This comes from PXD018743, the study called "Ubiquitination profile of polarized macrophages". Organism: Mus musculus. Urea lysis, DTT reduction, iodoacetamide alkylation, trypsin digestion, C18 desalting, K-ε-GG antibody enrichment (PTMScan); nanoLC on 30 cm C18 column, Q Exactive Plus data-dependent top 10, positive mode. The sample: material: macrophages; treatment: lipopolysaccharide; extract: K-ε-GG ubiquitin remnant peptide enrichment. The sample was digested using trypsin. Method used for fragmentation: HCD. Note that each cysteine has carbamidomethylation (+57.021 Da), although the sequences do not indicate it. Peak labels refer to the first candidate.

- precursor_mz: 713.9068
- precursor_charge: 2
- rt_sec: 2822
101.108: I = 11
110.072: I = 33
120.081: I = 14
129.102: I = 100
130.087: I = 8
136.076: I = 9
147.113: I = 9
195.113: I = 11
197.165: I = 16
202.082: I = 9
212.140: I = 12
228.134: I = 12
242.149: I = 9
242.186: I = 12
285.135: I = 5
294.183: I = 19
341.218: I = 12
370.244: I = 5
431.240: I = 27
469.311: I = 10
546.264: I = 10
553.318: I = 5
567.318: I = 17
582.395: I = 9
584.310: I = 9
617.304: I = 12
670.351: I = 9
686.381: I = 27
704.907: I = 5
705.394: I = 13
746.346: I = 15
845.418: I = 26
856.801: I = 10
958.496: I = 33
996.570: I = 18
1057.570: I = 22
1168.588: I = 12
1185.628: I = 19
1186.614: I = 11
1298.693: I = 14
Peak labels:
| m/z | ion |
|---|---|
| 101.108 | a1 |
| 110.072 | imm H |
| 120.081 | imm F |
| 129.102 | y1-H2O |
| 130.087 | y1-NH3 |
| 147.113 | y1 |
| 228.134 | int QV |
| 242.149 | int IQ |
| 242.186 | b2 |
| 285.135 | int HF |
| 294.183 | y2 |
| 341.218 | int IQV |
| 370.244 | b3 |
| 431.240 | y3 |
| 469.311 | b4 |
| 546.264 | y4 |
| 567.318 | b10++ |
| 582.395 | b5 |
| 584.310 | y10-H2O++ |
| 617.304 | y5 |
| 704.907 | precursor-H2O++ |
| 705.394 | precursor-NH3++ |
| 746.346 | y6 |
| 845.418 | y7 |
| 958.496 | y8 |
| 996.570 | b9 |
| 1057.570 | y9 |
| 1168.588 | y10-NH3 |
| 1185.628 | y10 |
| 1298.693 | y11 |
Potential peptides:
* KIQVLVEADHFK (confidence 0.99)
Monoisotopic mass: 1425.7980 Da; Share of listed intensity explained: 81%; Cleavages seen: 11 of 11; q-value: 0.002; Organism: Mus musculus; Precursor neutral mass: 1425.799 Da; Residues the ladder does not order: none